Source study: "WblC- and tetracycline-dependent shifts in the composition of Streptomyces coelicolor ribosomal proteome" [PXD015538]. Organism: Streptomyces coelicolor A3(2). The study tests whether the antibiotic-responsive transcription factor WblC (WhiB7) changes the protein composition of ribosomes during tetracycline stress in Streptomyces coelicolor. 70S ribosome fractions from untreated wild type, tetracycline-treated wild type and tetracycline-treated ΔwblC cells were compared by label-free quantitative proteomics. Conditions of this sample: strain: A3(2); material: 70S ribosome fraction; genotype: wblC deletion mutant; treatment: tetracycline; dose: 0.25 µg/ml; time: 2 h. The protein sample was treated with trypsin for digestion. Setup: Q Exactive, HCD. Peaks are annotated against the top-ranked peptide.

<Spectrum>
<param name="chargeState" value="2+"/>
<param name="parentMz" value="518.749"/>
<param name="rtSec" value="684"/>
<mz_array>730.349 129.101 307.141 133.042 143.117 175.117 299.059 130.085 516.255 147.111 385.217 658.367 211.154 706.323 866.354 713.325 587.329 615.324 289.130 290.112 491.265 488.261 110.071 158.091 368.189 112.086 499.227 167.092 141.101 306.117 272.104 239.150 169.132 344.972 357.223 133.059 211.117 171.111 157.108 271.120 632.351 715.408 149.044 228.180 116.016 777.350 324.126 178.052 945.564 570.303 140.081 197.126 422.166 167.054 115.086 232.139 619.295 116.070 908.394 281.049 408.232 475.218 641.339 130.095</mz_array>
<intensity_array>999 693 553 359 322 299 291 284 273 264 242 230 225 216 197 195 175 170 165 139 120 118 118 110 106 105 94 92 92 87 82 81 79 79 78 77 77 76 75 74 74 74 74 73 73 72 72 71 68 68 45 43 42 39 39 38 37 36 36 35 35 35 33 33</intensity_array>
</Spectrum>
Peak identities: 147.111: y1 +K | 307.141: y2 +C[+57.0215] | 422.166: y3 +D | 385.217: b3 +RVE | 516.255: b4 +M | 615.324: b5 +V | 730.349: b6 +D | 129.101: y1-H2O | 130.085: y1-NH3 | 289.130: y2-H2O | 290.112: y2-NH3 | 239.150: b2-NH3 | 368.189: b3-NH3 | 499.227: b4-NH3 | 713.325: b6-NH3 | 228.180: a2 | 357.223: a3 | 488.261: a4 | 587.329: a5 | 112.086: imm. R-NH3 | 133.042: imm. C(cam)
Candidate sequences:
  RVEMVDC[+57.0215]K (prob. 99%)
Molecular formula: C41H73N13O14S2 | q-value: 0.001 | Organism: Streptomyces coelicolor | Precursor neutral mass: 1035.483 Da | Stretches of unproven order: R1-E3